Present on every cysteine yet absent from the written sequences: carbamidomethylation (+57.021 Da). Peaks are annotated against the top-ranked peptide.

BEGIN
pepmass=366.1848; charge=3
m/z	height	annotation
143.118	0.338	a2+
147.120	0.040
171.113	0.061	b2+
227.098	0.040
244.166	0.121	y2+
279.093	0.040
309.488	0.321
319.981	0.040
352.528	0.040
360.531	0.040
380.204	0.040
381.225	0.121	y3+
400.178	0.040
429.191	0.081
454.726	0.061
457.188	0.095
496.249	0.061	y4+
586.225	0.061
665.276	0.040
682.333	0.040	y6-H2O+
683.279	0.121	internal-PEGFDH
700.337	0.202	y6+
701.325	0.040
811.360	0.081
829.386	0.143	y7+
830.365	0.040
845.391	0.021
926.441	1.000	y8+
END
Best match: GLPEGFDHPK
ID confidence: very strong, 99%
Mods: none | Calculated mass: 1095.5349 Da | Precursor error: -2.1 ppm | Bonds covered: 6 of 9 | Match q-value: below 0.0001 | Order not fixed by the main ion series: G1-L2, G5-F6, P9-K10

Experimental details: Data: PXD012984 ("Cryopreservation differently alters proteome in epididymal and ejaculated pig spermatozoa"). The sample was prepared from Sus scrofa domesticus. Experimental condition: material: spermatozoa. The proteins underwent trypsin digestion. For these measurements the instrument was TripleTOF 5600.